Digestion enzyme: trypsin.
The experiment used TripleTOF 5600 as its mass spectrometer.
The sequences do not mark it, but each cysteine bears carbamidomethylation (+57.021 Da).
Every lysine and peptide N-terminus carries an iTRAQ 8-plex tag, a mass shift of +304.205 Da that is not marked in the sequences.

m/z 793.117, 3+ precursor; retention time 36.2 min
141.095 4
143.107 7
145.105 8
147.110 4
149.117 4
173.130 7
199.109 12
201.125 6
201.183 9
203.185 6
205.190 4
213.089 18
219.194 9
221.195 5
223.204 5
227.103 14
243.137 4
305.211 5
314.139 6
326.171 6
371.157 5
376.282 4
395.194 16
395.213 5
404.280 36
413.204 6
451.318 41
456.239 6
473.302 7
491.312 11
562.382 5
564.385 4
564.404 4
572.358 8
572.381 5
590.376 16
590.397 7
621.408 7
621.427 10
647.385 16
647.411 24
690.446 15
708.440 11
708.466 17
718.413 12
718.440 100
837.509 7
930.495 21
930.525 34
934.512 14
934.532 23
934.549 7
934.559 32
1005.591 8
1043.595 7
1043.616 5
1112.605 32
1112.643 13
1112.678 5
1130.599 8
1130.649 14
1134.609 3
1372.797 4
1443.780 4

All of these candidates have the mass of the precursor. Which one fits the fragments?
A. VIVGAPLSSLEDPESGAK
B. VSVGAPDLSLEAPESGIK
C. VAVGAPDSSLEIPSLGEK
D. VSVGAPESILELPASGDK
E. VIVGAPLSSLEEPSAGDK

VSVGAPDLSLEAPESGIK, listed as B. Matching the b and y ions to the spectrum gives 2 for A, 17 for B, 5 for C, 6 for D and 2 for E.

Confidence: 99%
Peak annotations: y(1) 451.318, y(2) 564.404, y(3) 621.427, y(4) 708.466, y(5) 837.509, y(6) 934.549, y(7) 1005.591, y(8) 1134.609, b(1) 404.280, b(2) 491.312, b(3) 590.376, b(4) 647.411, b(5) 718.440, b(7) 930.525, b(8) 1043.595, b(9) 1130.649, b(12) 1443.780, y(4)-H2O 690.446, b(2)-H2O 473.302, b(3)-H2O 572.381, b(9)-H2O 1112.643, a(1) 376.282, a(3) 562.382, int. LS-CO 173.130, int. PE-CO 199.109, int. LS 201.125, int. PD 213.089, int. PE 227.103, int. PDL 326.171, int. PESG 371.157, int. PDLS 413.204, cleaved tag 305.211